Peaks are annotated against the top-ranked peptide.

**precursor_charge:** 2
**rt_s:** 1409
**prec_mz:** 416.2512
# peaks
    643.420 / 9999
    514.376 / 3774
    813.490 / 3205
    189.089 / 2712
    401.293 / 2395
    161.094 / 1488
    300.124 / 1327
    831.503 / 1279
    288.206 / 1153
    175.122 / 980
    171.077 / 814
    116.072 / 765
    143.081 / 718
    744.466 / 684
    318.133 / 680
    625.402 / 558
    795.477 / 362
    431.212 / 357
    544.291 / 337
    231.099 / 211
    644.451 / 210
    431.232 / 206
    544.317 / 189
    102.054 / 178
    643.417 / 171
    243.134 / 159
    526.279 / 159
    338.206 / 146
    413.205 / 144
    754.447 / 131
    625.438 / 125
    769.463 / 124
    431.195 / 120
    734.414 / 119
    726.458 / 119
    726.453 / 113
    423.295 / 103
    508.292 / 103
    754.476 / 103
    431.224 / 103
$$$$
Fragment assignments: no assignments
Putative peptide: unknown

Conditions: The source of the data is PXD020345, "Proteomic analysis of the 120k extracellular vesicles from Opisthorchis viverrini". The biological source of the sample is Opisthorchis viverrini. The study characterises the proteome of purified 120k extracellular vesicles secreted by adult Opisthorchis viverrini liver flukes. The vesicles were split by sequential extraction into surface peptides released by trypsin shaving, intravesicular cargo proteins and membrane proteins. Cargo and membrane proteins were each run on a gel and cut into five slices. Conditions of this sample: material: 120k extracellular vesicles from adult worm excretory/secretory products; medium: RPMI 1640 with 1% glucose; extract: surface peptides (trypsin shaving). The proteins were cleaved with trypsin. Spectrometer: TripleTOF 6600.